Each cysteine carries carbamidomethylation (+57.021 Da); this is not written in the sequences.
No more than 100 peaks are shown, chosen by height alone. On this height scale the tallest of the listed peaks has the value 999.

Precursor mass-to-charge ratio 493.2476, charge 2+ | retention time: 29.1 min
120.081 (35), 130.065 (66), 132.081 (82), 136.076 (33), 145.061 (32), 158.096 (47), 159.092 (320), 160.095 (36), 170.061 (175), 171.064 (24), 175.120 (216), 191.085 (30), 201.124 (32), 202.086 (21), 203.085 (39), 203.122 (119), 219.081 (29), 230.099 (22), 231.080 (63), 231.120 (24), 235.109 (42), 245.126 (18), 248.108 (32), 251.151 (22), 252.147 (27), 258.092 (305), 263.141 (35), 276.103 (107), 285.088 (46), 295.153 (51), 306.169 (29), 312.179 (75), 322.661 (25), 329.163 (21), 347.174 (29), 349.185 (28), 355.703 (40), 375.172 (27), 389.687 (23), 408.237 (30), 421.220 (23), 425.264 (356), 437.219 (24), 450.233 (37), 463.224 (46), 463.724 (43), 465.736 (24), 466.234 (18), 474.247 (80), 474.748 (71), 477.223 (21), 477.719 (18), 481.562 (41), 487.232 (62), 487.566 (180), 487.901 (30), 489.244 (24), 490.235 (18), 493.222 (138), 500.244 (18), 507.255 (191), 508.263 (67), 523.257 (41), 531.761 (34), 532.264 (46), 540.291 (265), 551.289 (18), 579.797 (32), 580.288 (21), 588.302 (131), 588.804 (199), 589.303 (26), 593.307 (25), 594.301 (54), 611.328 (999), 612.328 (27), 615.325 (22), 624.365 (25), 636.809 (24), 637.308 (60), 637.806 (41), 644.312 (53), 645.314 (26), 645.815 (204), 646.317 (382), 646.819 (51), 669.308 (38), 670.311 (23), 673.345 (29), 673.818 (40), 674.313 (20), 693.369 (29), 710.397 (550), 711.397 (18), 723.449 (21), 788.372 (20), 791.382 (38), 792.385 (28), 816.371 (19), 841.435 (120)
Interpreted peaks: 175.120 = y(1) +R | 312.179 = y(2) +H | 425.264 = y(3) +I | 540.291 = y(4) +D | 611.328 = y(5) +A | 306.169 = y(5)^2+ | 710.397 = y(6) +V | 355.703 = y(6)^2+ | 841.435 = y(7) +M | 421.220 = y(7)^2+ | 145.061 = b(2) +GS | 276.103 = b(3) +M | 375.172 = b(4) +V | 158.096 = y(1)-NH3 | 295.153 = y(2)-NH3 | 408.237 = y(3)-NH3 | 594.301 = y(5)-NH3 | 693.369 = y(6)-NH3 | 258.092 = b(3)-H2O | 248.108 = a(3) | 347.174 = a(4) | 191.085 = int(SM-CO) | 219.081 = int(SM) | 251.151 = int(IH) | 437.219 = int(ADIH) | 612.328 = y(5) M+1 | 711.397 = y(6) M+1
Proposed peptide: GSMVADIHR (99%)
Modifications: none
Elemental formula: C40H68N14O13S
Theoretical neutral mass: 984.4811 Da
Error: -0.5 ppm
Share of listed intensity explained: 46%
Measured neutral mass: 984.481 Da

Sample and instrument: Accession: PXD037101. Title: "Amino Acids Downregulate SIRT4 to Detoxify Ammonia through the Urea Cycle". Organism: Mus musculus. Cleavage enzyme: trypsin. Setup: Orbitrap Fusion Lumos, HCD.